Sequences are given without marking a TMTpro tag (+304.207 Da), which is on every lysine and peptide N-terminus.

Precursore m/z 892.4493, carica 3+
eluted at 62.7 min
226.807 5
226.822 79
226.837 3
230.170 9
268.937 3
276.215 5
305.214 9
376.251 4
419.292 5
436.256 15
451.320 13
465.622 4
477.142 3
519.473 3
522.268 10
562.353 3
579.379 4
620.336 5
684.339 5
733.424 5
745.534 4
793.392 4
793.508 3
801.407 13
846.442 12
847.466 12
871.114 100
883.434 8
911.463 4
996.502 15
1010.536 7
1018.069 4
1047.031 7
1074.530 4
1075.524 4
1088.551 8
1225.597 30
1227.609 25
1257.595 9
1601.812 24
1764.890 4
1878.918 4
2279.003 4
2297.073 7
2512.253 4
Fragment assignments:
305.21,whole tag
436.26,b1
522.27,y4
620.34,b3-CH4SO
684.34,b3
733.42,b4-CH4SO
801.41,y10^2
847.47,b5-CH4SO
871.11,parent-CH4SO^3
911.46,b5
996.50,y13^2
1010.54,b6-CH4SO
1047.03,y14^2
1074.53,b6
1075.52,b6 M+1
1601.81,y10
1764.89,y11
1878.92,y12
Candidate sequences: {"MM[+15.9949]TLNYPEEKYEYSPR": "85%", "other": "15%"}
Elemental formula: C107[13C]14H185N23[15N]4O36S2
Calculated monoisotopic mass: 2674.3268 Da
Precursor mass error: -0.3 ppm
Bond coverage: 7 of 15
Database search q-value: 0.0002

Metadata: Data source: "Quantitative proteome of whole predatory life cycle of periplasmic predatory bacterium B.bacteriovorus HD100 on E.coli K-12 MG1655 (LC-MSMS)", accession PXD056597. Species sampled: Bdellovibrio bacteriovorus HD100. Sample conditions: strain: HD100 and K-12 MG1655; material: cell pellet; genotype: wild type; medium: Ca/HEPES buffer. Enzyme: trypsin. Acquired on Orbitrap Fusion Lumos.